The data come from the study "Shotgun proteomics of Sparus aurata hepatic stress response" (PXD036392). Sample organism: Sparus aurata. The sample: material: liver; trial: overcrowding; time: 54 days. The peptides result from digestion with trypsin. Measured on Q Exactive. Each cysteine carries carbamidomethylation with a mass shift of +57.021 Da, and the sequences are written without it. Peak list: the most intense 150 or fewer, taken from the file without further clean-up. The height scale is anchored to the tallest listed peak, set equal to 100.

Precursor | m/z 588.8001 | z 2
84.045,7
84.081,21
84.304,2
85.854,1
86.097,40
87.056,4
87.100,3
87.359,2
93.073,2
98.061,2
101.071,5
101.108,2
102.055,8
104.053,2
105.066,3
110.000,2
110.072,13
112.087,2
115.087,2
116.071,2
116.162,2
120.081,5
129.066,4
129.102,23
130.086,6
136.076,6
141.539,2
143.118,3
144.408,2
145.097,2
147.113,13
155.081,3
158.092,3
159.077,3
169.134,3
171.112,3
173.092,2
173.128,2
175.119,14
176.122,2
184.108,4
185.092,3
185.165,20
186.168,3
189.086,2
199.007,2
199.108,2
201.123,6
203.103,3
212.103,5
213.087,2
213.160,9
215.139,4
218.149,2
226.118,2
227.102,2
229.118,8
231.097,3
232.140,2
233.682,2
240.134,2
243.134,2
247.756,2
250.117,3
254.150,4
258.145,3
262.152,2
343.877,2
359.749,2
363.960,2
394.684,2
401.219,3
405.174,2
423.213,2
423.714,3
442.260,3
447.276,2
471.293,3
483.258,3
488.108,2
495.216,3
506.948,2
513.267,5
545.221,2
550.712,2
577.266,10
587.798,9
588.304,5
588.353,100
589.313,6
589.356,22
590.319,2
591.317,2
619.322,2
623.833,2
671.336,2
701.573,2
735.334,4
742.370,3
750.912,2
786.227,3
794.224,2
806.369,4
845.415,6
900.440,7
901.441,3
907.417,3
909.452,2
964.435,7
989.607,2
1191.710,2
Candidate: VLGTAGTPEGM(ox)K (99%)
Modifications: oxidation on M11; Bonds covered: 6 of 11; Stretches of unproven order: V1-L2, G6-T7, P8-M11
What each peak is:
86.097	Imm-L/I
129.102	y1-H2O
84.081	Imm-K-NH3
185.165	a2
147.113	y1
577.266	y5
213.160	b2
102.055	Imm-E
964.435	y10
900.440	y10-CH4SO
84.045	Imm-E-H2O
130.086	y1-NH3
513.267	y5-CH4SO
806.369	y8
735.334	y7
901.441	y10-CH4SO M+1
742.370	y8-CH4SO
907.417	y9
87.100	Imm-L/I M+1
442.260	b5
186.168	a2 M+1
671.336	y7-CH4SO
104.053	Imm-M
101.108	Imm-K
394.684	y8-H2O^2